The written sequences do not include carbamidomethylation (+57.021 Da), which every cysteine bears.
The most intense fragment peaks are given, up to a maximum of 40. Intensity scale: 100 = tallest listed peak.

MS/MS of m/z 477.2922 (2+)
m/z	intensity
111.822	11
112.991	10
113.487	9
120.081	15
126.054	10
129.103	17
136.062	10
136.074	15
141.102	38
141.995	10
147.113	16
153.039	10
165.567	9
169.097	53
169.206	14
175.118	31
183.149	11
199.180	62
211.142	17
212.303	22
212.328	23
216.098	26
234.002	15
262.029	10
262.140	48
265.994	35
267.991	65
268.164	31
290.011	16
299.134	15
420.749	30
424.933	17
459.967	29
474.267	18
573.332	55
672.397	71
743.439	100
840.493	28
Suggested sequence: IPAVVEAVR
Estimated probability: 99%
Elemental formula: C43H76N12O12
Mass error: -0.8 ppm
Intensity explained: 38%
Protein's organism: Enterococcus faecalis
Precursor neutral mass: 952.570 Da
Order not shown by the fragments: E6-V8
Peak assignments: 175.12 = y1; 183.15 = a2; 211.14 = b2; 268.16 = internal PAV; 420.75 = y8++; 474.27 = y4; 573.33 = y5; 672.40 = y6; 743.44 = y7; 840.49 = y8

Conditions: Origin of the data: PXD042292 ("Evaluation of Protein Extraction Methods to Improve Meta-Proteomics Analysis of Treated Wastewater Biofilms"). The enzyme used for digestion was trypsin. Instrument of acquisition: Q Exactive HF.